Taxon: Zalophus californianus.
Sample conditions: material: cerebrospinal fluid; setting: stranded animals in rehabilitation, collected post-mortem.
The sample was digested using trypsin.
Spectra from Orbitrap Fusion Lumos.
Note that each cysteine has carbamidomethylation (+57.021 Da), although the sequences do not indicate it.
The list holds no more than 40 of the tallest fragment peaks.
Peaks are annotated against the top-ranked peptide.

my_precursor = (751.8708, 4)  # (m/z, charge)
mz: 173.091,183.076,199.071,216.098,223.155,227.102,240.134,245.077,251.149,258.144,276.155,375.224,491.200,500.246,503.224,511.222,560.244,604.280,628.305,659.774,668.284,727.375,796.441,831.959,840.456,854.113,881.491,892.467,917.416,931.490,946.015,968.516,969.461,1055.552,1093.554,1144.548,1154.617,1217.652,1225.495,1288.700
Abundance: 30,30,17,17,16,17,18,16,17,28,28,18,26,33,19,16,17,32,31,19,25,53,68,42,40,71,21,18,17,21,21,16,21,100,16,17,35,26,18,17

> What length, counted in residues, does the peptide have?
It contains 27 residues.

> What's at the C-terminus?
Lysine, K.

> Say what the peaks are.
- 276.155: y2 +EK
- 500.246: y4 +SH
- 628.305: y5 +Q
- 727.375: y6 +V
- 840.456: y7 +I
- 968.516: y8 +Q
- 1055.552: y9 +S
- 1154.617: y10 +V
- 491.200: b4
- 604.280: b5 +I
- 503.224: b9++
- 560.244: b10++ +N
- 668.284: b12++ +SE
- 258.144: y2-H2O
- 659.774: b12-NH3++
- 216.098: int SQ

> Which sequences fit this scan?
HSHEIGSQENSEVSSELVSQIVQSHEK (confidence 90%)

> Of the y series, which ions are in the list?
y2, y4, y5, y6, y7, y8, y9 and y10.

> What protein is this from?
Osteopontin isoform X1 (SPP1, A0A6J2DGX8), residues 242 to 268.